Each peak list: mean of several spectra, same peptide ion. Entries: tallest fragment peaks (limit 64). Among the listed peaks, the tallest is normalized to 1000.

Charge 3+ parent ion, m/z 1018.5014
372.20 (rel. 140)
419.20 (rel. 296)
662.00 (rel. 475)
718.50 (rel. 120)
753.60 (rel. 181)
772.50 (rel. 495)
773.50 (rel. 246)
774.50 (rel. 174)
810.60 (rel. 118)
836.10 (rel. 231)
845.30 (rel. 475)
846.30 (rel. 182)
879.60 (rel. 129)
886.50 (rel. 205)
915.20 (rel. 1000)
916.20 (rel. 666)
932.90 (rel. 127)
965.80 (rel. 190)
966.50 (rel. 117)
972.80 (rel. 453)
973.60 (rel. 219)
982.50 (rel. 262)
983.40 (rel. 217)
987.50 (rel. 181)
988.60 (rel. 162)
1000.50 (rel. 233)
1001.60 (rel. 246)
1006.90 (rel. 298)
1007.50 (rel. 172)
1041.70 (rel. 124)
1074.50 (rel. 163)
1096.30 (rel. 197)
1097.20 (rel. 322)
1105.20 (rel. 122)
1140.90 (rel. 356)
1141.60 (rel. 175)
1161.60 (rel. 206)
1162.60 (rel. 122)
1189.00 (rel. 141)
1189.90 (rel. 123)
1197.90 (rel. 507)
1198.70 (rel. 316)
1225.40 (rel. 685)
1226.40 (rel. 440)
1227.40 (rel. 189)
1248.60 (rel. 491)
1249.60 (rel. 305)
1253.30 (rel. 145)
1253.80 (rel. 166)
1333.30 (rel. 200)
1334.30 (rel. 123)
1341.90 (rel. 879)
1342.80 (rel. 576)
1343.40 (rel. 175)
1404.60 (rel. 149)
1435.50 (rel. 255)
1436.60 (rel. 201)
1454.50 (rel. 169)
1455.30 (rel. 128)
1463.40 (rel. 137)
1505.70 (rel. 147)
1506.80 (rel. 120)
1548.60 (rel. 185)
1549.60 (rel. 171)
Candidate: Q(-17.03)FC(+57.02)LQNAQHDPLLTGVSSSTNPFRPQK
Probability correct: 0.99
Modified residues: cyclisation to pyroglutamate on Q1 and carbamidomethylation on C3 | Molecular formula: C133H205N39O42S | Theoretical neutral mass: 3052.4825 Da | Share of listed intensity explained: 61% | Cleavages seen: 18 of 26 | Protein's organism: Rattus norvegicus | Residues whose order the peaks leave open: Q1-C3, L4-Q5, Q8-H9, G15-V16, P22-R24, P25-Q26
Interpreted peaks: y3 372.20, b3 419.20, b11^2 662.00, b12^2 718.50, y14^2 753.60, y6 772.50, y6 isotope 773.50, b7 845.30, b7 isotope 846.30, y7 886.50, y17^2 915.20, y18^2 972.80, y8 987.50, y9 1074.50, y20^2 1105.20, y21^2 1140.90, b21^2 1141.60, y10 1161.60, y10 isotope 1162.60, y22^2 1197.90, b10 1225.40, b10 isotope 1226.40, y11 1248.60, y11 isotope 1249.60, b24^2 1341.90, y13 1404.60, b12 1435.50, b12 isotope 1436.60, b26^2 1454.50, y14 1505.70, y14 isotope 1506.80, b13 1548.60, b13 isotope 1549.60

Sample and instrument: Origin (species): Rattus norvegicus. Fragmentation by CID. Fragment tolerance: 0.5 m/z.